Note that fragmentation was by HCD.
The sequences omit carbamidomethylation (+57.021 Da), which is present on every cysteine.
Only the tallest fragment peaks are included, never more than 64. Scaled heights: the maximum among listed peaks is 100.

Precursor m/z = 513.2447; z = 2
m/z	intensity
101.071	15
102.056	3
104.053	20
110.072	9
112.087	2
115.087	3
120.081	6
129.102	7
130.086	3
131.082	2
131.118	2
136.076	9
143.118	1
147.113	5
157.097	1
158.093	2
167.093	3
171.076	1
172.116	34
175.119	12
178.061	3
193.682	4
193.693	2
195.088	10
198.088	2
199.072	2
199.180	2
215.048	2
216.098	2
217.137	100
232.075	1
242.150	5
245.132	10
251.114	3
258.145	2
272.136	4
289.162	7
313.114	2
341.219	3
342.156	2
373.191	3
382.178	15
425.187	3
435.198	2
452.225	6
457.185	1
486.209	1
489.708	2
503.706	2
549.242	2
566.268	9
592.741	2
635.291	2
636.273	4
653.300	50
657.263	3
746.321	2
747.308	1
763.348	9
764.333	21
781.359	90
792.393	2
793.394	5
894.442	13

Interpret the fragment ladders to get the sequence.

Precursor: m/z 513.2447; charge: 2+; neutral mass: 1024.475 Da.

y series, C-terminal end first, starting from the mass of water plus a proton (19.018):
y1 175.119: +156.101 = R
y2 289.162: +114.043 = N
y3 452.225: +163.063 = Y
y4 566.268: +114.043 = N
y5 653.300: +87.032 = S
y6 781.359: +128.059 = Q
y7 894.442: +113.083 = L/I
Beyond the last y ion, up to the whole peptide (MH+): 131.04 = M

b ions in order from the N-terminus, measured from a proton (1.007):
b2 245.132: +244.125 = a gap, perhaps F + P, or L/I + M
b3 373.191: +128.059 = Q

Result: MIQSNYNR, 1024.476 Da (calculated). These steps cannot tell L from I.

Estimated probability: 99%
Annotation: [(101.07, "imm. Q"), (104.05, "imm. M"), (112.09, "imm. R-NH3"), (136.08, "imm. Y"), (158.09, "y1-NH3"), (175.12, "y1"), (198.09, "int. QS-H2O"), (216.10, "int. QS"), (217.14, "a2"), (242.15, "int. IQ"), (245.13, "b2"), (272.14, "y2-NH3"), (289.16, "y2"), (373.19, "b3"), (382.18, "y6-H2O²⁺"), (435.20, "y3-NH3"), (452.23, "y3"), (549.24, "y4-NH3"), (566.27, "y4"), (635.29, "y5-H2O"), (636.27, "y5-NH3"), (653.30, "y5"), (763.35, "y6-H2O"), (764.33, "y6-NH3"), (781.36, "y6"), (894.44, "y7")]